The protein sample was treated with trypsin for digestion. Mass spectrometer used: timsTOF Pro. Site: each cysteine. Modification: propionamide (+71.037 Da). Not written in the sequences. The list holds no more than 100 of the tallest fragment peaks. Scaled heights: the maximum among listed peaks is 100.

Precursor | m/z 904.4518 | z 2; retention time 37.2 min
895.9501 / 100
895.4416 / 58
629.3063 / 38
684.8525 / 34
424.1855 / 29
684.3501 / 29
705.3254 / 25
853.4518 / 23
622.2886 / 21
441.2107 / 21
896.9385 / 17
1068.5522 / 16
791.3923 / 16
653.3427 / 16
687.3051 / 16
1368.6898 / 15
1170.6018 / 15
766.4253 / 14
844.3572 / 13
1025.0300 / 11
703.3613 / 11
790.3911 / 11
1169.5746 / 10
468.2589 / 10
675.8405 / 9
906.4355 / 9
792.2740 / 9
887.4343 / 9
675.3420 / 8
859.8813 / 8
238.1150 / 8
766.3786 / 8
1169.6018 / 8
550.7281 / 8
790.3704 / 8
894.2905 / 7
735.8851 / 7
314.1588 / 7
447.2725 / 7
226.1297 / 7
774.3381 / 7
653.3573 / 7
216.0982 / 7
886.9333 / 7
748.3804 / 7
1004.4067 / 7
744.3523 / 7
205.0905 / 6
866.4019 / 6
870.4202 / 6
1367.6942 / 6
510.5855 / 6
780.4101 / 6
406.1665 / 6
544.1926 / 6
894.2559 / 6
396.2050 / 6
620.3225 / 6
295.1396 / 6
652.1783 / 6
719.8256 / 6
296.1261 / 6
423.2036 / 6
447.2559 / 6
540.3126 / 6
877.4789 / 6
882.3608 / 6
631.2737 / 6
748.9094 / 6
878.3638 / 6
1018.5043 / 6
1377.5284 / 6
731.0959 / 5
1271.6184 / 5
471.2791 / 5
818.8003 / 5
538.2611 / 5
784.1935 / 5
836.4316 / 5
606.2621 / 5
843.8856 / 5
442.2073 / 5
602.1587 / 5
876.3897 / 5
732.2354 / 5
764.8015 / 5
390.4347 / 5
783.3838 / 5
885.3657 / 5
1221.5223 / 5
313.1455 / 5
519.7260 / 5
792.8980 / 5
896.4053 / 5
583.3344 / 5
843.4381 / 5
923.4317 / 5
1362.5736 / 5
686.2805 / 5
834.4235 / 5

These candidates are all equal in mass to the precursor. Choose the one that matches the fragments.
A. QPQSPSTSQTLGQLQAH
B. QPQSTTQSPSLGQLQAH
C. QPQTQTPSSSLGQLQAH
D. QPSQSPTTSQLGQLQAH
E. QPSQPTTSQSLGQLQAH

E fits best.

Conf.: 0.99
Peak identities: y4 468.2589 | y6 +GQ 653.3427 | y7 +L 766.4253 | y8 +S 853.4518 | y10 +SQ 1068.5522 | y11 +T 1169.6018 | y13 +PT 1367.6942 | y13^2+ 684.3501 | y14^2+ +Q 748.3804 | b3 +QPS 313.1455 | b4 +Q 441.2107 | b5 +P 538.2611 | y8-NH3 836.4316 | y13-H2O^2+ 675.3420 | y13-NH3^2+ 675.8405 | y15-NH3^2+ 783.3838 | b3-H2O 295.1396 | b3-NH3 296.1261 | b4-H2O 423.2036 | b4-NH3 424.1855 | b6-NH3 622.2886 | precursor-H2O^2+ 895.4416 | precursor-NH3^2+ 895.9501 | y13^2+ M+1 684.8525